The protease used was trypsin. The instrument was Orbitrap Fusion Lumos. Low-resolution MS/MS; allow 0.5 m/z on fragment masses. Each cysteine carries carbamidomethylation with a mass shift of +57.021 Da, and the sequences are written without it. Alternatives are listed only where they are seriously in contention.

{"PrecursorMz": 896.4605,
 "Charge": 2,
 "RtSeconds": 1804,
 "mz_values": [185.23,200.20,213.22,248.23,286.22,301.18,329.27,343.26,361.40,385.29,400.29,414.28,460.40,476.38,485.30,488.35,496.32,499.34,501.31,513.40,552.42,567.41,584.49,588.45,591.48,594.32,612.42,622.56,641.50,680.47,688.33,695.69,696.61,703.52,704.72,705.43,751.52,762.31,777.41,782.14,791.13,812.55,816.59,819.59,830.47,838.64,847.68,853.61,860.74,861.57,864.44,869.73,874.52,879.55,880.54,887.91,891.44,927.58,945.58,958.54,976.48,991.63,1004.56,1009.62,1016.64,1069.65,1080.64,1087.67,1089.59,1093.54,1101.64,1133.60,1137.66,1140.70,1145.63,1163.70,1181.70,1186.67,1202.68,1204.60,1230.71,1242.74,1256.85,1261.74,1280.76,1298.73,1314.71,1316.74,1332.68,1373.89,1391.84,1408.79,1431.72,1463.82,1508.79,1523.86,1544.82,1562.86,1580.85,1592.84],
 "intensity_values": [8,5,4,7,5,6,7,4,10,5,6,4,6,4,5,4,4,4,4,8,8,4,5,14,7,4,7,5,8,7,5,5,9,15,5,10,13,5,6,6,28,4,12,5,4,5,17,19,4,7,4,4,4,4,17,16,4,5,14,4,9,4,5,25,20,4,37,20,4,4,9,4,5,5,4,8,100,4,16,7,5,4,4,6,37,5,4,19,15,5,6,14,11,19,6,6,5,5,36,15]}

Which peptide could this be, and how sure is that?
AKEFNDAAEIDGAVLTK
Match confidence: very high, 99%

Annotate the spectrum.
y11 (1087.67), y10 (1016.64), y14 (1463.82), y13 (1316.74), y12 (1202.68), y15 (1592.84), b13 (1332.68), y7 (703.52), y9 (945.58), y6 (588.45), y8 (816.59), b14 (1431.72), y3 (361.40), b6 (705.43), b9 (976.48), y5-H2O (513.40), b3 (329.27), y2 (248.23), b11 (1204.60), y4 (460.40), a3 (301.18), b12 (1261.74), b15 (1544.82), b2 (200.20), y7+i (704.72), b6-NH3 (688.33), y13-H2O (1298.73), y9-H2O (927.58), b9-H2O (958.54), b13-H2O (1314.71), b11-H2O (1186.67), y3-H2O (343.26), b4 (476.38), b8-NH3 (830.47), y11-H2O (1069.65), b10 (1089.59)

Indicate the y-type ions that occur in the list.
y2, y3, y4, y6, y7, y8, y9, y10, y11, y12, y13, y14 and y15.

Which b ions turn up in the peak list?
b2, b3, b4, b6, b9, b10, b11, b12, b13, b14 and b15.